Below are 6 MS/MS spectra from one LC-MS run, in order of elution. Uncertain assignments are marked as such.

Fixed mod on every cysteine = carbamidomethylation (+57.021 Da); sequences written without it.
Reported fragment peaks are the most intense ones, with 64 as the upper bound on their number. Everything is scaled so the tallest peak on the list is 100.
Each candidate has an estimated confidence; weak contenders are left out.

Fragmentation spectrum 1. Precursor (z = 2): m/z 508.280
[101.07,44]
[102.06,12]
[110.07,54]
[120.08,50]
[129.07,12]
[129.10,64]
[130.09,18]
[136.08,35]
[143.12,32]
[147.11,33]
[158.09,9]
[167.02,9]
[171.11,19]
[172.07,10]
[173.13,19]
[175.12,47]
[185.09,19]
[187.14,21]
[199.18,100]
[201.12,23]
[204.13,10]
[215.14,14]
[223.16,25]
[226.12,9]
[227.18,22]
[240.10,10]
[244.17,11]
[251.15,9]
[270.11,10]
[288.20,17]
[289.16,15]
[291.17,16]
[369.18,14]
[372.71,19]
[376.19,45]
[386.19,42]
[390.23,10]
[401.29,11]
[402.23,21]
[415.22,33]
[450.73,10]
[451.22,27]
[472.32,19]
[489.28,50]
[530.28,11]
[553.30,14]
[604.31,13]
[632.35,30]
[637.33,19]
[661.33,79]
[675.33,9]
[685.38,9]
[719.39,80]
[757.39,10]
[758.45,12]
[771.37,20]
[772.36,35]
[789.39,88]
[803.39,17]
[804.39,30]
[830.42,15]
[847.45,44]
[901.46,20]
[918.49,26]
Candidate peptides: {"LIQGDISGGR": "near certain, 99%"}
Molecular formula: C42H74N14O15
Labelled peaks:
  101.07 Imm-Q
  158.09 y1-NH3
  175.12 y1
  199.18 a2
  227.18 b2
  289.16 y3
  376.19 y4
  386.19 y8-H2O^2
  489.28 y5
  604.31 y6
  661.33 y7
  771.37 y8-H2O
  772.36 y8-NH3
  789.39 y8
Apparently also in the isolation window: VAQSCAILR/2 at m/z 509.28, with b2 171.11, y2 288.20, y3 401.29, y4 472.32, y6 719.39, y7 847.45, y8 918.49

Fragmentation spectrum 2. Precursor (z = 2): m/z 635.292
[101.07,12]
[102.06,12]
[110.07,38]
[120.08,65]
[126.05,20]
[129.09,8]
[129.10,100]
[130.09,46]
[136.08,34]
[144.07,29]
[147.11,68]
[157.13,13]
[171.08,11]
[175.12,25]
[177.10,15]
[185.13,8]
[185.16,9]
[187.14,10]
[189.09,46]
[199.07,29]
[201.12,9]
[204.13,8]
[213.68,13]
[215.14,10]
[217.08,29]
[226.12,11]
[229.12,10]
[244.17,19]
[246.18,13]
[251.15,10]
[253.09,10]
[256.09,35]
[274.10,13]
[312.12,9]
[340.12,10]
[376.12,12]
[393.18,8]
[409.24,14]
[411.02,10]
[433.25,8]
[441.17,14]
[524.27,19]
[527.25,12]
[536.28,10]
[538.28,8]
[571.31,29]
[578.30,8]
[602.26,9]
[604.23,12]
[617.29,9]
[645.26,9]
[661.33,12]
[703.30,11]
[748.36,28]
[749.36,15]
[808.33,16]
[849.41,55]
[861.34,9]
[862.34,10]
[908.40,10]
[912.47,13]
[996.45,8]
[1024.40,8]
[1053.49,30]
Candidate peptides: no peptide assigned

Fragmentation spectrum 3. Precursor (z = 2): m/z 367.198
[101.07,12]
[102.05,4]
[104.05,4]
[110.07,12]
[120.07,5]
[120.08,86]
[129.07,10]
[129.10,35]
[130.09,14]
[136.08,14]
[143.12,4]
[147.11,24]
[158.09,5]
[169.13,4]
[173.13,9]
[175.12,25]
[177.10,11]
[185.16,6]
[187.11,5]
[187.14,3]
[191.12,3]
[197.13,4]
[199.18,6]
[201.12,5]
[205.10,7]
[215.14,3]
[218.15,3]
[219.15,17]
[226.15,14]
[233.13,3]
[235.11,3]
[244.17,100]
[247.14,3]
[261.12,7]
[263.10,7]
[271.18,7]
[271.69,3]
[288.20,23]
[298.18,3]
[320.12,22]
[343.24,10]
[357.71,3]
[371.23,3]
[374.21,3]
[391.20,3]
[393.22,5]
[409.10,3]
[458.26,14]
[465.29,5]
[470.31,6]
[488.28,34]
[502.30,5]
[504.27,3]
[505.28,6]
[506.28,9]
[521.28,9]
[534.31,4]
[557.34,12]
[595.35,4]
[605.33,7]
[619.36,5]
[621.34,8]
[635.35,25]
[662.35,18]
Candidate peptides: {"AGFDVPK": "very likely, 95%"}
Molecular formula: C34H52N8O10
Labelled peaks:
  101.07 a2
  120.08 Imm-F
  129.07 b2
  129.10 y1-H2O
  130.09 y1-NH3
  147.11 y1
  226.15 y2-H2O
  244.17 y2
  320.12 internal GFD
  343.24 y3
  458.26 y4
  605.33 y5
  662.35 y6

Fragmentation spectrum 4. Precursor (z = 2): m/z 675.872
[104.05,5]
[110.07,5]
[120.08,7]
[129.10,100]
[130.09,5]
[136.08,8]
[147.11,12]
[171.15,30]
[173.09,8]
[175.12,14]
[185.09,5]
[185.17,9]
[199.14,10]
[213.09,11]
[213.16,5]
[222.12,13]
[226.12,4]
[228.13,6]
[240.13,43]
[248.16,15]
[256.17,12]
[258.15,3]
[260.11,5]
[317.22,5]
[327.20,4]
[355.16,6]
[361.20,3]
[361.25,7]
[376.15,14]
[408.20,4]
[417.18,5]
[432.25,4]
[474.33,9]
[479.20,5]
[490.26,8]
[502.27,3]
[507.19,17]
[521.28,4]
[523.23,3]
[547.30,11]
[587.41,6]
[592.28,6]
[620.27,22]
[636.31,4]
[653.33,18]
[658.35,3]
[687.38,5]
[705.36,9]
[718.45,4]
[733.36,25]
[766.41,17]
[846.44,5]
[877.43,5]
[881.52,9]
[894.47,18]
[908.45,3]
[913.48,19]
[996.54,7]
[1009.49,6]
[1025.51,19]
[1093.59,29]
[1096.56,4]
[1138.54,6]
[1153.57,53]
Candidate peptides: {"FM(ox)DPRTILTIK": "long shot, 35%", "PYIIEM(ox)NLLTK": "long shot, 15%", "none of these": "toss-up, 50%"}
Labelled peaks for the leading candidate:
  104.05 Imm-M
  120.08 Imm-F
  129.10 y1-H2O
  130.09 y1-NH3
  147.11 y1
  361.25 y3
  474.33 y4
  479.20 a4
  507.19 b4
  587.41 y5
  877.43 b7
Apparently also in the isolation window: VVGAMQLYSVER/2 at m/z 676.35, with y1 175.12, b2 199.14, b3 256.17, b4 327.20, y4 490.26, y5 653.33, y6 766.41, y7 894.47, y8 1025.51, y10 1153.57

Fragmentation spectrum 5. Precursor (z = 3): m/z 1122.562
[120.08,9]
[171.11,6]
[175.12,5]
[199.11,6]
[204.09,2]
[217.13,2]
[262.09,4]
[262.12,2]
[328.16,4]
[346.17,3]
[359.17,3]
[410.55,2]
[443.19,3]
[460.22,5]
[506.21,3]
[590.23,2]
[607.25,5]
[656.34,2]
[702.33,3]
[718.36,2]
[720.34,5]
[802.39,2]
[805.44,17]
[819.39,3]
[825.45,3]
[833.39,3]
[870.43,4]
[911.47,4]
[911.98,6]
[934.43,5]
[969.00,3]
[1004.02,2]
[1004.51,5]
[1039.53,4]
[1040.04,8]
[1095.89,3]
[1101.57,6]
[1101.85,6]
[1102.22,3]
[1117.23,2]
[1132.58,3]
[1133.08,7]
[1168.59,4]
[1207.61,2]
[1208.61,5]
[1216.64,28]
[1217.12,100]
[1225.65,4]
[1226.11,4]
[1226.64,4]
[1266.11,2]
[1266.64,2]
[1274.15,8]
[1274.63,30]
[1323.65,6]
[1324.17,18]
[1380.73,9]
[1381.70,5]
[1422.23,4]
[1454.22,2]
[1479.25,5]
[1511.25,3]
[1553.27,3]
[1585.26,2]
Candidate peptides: {"TPFNMLVDPAWASNPDLRDGTIEFLQYVR": "very likely, 90%"}
Molecular formula: C153H229N39O45S
Labelled peaks:
  120.08 Imm-F
  171.11 a2
  175.12 y1
  199.11 b2
  328.16 b3-H2O
  346.17 b3
  443.19 b4-NH3
  460.22 b4
  805.44 y13^2
  825.45 y6
  911.47 y15^2
  911.98 y15^2 iso1
  1208.61 y10-NH3
  1225.65 y10
  1226.64 y10 iso1
  1323.65 y11-NH3

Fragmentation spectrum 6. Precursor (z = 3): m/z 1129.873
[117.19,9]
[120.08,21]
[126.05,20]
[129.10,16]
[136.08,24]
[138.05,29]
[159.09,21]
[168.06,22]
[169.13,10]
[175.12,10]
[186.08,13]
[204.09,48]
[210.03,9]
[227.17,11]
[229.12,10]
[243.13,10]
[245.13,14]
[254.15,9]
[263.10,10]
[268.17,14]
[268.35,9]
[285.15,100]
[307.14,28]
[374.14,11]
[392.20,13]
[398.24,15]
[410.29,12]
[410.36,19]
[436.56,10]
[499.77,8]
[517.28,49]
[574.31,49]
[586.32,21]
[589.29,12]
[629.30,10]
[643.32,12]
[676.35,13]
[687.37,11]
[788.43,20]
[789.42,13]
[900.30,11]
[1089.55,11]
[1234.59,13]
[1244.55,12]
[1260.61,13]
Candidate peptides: not identified

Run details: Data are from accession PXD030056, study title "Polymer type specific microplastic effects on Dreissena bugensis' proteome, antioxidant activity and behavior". This one is from Dreissena rostriformis bugensis. Sample conditions: material: digestive gland. Proteins were proteolysed with trypsin. MS used: Q Exactive HF-X.